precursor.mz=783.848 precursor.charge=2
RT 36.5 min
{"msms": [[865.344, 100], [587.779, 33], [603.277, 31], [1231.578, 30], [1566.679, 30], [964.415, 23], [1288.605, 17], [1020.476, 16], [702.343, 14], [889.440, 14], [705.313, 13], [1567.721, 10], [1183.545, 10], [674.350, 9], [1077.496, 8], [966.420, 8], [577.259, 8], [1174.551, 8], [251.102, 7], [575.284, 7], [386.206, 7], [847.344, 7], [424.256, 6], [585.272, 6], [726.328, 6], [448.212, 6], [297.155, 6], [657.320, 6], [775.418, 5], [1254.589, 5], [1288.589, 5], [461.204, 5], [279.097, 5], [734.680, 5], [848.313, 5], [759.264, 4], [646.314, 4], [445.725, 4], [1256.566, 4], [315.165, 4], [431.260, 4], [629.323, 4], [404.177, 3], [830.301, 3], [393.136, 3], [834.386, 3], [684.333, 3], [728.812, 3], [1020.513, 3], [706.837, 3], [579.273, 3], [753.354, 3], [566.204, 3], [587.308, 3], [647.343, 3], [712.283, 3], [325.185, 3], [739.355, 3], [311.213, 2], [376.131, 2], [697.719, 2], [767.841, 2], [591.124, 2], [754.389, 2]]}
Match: DYGGPLVC[Carbamidomethyl]QEGESR
Match probability: 0.99
PTMs: carbamidomethylation on C8
Formula: C64H99N19O25S
Intensity explained: 65%
Bond coverage: 10 of 13
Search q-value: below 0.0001
Precursor neutral mass: 1565.681 Da
Order taken from the database: G11-R14
Peak assignments:
y7 865.344
y10(2+) 587.779
b6 603.277
y11 1231.578
precursor 1566.679
y8 964.415
b7 702.343
y6 705.313
a7 674.350
y9 1077.496
y5 577.259
y10 1174.551
a2 251.102
a6 575.284
y7-H2O 847.344
b6-H2O 585.272
y13(2+) 726.328
y4 448.212
y12 1288.589
b2 279.097
y7-NH3 848.313
b4 393.136
b7-H2O 684.333
y10-NH3(2+) 579.273
int(GGPL) 325.185

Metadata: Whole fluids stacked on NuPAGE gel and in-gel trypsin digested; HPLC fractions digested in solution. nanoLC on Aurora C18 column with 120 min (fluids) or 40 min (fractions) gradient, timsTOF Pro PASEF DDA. The digesting enzyme was trypsin. Instrument for these spectra: timsTOF Pro.